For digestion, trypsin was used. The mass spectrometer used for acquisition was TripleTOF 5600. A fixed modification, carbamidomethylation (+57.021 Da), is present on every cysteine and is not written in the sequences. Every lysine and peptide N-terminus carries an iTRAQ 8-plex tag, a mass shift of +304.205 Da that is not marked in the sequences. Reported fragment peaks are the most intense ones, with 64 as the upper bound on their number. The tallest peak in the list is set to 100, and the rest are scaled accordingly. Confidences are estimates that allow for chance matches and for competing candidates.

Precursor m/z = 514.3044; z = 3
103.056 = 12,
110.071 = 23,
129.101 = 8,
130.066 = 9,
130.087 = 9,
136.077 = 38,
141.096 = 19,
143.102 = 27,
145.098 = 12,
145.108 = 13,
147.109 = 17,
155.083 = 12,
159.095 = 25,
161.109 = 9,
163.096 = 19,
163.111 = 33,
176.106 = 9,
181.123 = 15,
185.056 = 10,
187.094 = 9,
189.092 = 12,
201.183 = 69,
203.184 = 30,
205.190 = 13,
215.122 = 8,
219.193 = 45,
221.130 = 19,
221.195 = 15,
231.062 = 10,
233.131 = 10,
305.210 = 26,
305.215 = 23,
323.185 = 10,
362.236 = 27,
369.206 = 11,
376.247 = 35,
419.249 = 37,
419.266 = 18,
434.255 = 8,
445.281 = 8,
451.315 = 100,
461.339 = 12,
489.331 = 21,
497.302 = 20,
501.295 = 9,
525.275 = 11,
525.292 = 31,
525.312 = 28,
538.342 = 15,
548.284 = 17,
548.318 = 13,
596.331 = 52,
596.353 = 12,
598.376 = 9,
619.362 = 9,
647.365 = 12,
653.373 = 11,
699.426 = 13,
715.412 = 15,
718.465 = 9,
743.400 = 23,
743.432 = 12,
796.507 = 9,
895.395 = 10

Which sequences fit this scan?
GYAFVTFK [0.99]

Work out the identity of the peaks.
immonium Y (136.077), cleaved tag (305.210), b1+ (362.236), y1+ (451.315), a2+ (497.302), b2+ (525.292), b3+ (596.331), y2+ (598.376), y3+ (699.426), b4+ (743.400)

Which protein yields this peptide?
RRM domain-containing protein (Ahy_B06g083302, A0A444YPK0), residues 154 to 161 (other genes whose proteins hold it: 1).